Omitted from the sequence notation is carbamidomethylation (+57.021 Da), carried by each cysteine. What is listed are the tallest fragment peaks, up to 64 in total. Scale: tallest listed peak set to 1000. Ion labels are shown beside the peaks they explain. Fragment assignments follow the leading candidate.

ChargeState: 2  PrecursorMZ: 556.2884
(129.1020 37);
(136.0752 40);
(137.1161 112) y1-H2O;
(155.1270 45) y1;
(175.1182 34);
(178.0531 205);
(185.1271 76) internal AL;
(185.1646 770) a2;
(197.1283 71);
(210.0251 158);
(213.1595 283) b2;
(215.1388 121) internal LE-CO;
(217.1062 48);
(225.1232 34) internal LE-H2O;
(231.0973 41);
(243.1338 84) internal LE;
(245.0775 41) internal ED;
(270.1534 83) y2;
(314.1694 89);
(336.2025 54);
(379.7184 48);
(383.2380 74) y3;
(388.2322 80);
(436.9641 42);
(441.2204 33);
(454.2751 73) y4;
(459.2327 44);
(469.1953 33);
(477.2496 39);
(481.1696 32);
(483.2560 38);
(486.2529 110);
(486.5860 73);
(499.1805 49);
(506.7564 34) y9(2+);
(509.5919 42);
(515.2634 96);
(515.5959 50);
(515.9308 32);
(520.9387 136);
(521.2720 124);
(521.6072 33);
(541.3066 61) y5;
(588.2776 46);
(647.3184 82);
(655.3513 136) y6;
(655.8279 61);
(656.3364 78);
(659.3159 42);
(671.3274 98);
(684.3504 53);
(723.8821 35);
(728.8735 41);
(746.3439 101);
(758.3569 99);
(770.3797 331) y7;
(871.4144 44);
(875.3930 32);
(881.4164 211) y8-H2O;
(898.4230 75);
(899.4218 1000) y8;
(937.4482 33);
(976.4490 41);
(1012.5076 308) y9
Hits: {"VLEDNSALDK(+8)": "99%"}
Modified residues: a heavy SILAC label on K10
Calculated mass: 1110.5648 Da
Precursor mass error: -2.3 ppm
Intensity explained: 57%
Cleavages seen: 9 of 9
From protein: Dipeptidyl peptidase 4 (DPP4, P27487)
Protein positions: 493-502
Protein's organism: Homo sapiens
Precursor neutral mass: 1110.562 Da
Residues the ladder does not order: none

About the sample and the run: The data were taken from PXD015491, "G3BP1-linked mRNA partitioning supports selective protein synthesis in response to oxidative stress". The sample was taken from Homo sapiens. Sample conditions: strain: PC-3; material: cells; extract: streptavidin pull-down of APEX-biotinylated proteins; silac mix: light empty-vector APEX control and heavy APEX-G3BP1. Digestion of the proteins employed trypsin. Instrument and fragmentation method: Orbitrap Fusion Lumos, HCD.